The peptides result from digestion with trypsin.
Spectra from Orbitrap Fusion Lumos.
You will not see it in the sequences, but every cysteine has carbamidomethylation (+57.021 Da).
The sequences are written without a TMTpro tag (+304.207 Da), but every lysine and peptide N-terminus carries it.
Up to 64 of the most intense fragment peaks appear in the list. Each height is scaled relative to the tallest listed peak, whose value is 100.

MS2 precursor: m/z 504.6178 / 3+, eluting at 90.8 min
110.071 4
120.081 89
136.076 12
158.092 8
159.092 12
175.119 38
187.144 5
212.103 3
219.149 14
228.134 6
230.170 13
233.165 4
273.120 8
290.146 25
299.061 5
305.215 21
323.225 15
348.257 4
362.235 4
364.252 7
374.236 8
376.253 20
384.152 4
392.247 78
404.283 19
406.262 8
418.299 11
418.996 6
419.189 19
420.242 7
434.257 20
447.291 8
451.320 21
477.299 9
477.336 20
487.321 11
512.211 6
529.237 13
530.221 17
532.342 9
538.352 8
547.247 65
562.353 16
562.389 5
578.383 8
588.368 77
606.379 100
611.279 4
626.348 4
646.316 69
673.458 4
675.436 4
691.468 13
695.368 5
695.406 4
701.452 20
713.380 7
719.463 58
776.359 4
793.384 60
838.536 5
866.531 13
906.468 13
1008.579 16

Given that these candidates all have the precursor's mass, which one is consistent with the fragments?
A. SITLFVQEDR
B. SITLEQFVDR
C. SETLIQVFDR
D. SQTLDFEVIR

The peptide is SITLFVQEDR (A). b and y ions with a match: 11 for A, 7 for B, 3 for C and 2 for D.

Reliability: very high
Ions assigned: 120.081 immonium F, 158.092 y1-NH3, 175.119 y1, 228.134 int. VQ, 273.120 y2-NH3, 290.146 y2, 305.215 intact tag, 364.252 a1, 392.247 b1, 419.189 y3, 477.336 a2, 487.321 b2-H2O, 529.237 y4-H2O, 530.221 y4-NH3, 547.247 y4, 578.383 a3, 588.368 b3-H2O, 606.379 b3, 646.316 y5, 691.468 a4, 701.452 b4-H2O, 719.463 b4, 776.359 y6-NH3, 793.384 y6, 838.536 a5, 866.531 b5, 906.468 y7